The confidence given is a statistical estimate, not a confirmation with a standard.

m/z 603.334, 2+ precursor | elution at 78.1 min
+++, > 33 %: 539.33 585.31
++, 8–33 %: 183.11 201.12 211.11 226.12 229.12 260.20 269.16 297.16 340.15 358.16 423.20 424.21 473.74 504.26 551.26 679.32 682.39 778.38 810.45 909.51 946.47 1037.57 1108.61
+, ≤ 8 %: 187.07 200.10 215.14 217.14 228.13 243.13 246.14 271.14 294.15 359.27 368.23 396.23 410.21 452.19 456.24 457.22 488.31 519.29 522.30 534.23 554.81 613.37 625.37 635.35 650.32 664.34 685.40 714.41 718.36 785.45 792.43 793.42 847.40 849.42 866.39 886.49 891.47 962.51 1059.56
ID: PAGAVQGHEVIK, 0.99
Modified residues: none
Calculated monoisotopic mass: 1204.6564 Da
Matched intensity: 51%
Cleavages seen: 11 of 11
Taxon: Chlorobaculum tepidum
Neutral mass: 1204.653 Da
Order not shown by the fragments: none
Peak assignments: y10 = 1037.57, b4 = 297.16, y6 = 682.39, b3 = 226.12, y11 = 1108.61, y8 = 909.51, y7 = 810.45, b9^2+ = 424.21, b10^2+ = 473.74, y2 = 260.20, b10 = 946.47, a4 = 269.16, internal-EV-CO = 201.12, internal-GHEV = 423.20, internal-EV = 229.12, internal-EV-H2O = 211.11, y5 = 625.37, y7-NH3 = 793.42, b5 = 396.23, b9 = 847.40, b8 = 718.36, y10^2+ = 519.29, a5 = 368.23, y7-H2O = 792.43, y4 = 488.31, internal-VQ = 228.13, y3 = 359.27, y11^2+ = 554.81, b11 = 1059.56, internal-AGA = 200.10, internal-QGHE = 452.19

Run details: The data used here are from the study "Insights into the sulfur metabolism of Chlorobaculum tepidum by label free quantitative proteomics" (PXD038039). Sample from Chlorobaculum tepidum TLS. Recorded for this sample: material: whole cell lysate; time: 20 hours post incubation. Digested with trypsin. Fragmentation type: HCD.